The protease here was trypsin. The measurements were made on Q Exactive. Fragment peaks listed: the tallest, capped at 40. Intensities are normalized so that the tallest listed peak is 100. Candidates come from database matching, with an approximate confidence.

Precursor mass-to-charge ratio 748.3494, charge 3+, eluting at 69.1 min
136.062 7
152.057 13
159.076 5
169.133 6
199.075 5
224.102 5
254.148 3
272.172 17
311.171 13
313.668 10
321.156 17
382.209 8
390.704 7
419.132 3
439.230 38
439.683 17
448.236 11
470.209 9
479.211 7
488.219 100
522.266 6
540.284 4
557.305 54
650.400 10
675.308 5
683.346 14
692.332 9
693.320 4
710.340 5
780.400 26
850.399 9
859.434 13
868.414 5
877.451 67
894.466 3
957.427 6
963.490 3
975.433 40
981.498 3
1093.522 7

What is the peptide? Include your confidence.
SAPVNAGPSSLASEPPGS(+79.97)PSTPR (99%)

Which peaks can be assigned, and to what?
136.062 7 ?
152.057 13 ?
159.076 5 b(2)
169.133 6 ?
199.075 5 ?
224.102 5 ?
254.148 3 ?
272.172 17 y(2)
311.171 13 internal-PVN
313.668 10 y(6)-H3PO4 2+
321.156 17 ?
382.209 8 internal-APVN
390.704 7 y(8)-H3PO4 2+
419.132 3 internal-PPGS(+79.97)
439.230 38 y(9)-H3PO4 2+
439.683 17 ?
448.236 11 ?
470.209 9 ?
479.211 7 y(9)-H2O 2+
488.219 100 y(9) 2+
522.266 6 b(6)-H2O
540.284 4 b(6)
557.305 54 y(5)
650.400 10 ?
675.308 5 ?
683.346 14 y(7)-H3PO4
692.332 9 ?
693.320 4 ?
710.340 5 ?
780.400 26 y(8)-H3PO4
850.399 9 b(10)-H2O
859.434 13 ?
868.414 5 b(10)
877.451 67 y(9)-H3PO4
894.466 3 ?
957.427 6 y(9)-H2O
963.490 3 b(11)-H2O
975.433 40 y(9)
981.498 3 b(11)
1093.522 7 y(11)-H3PO4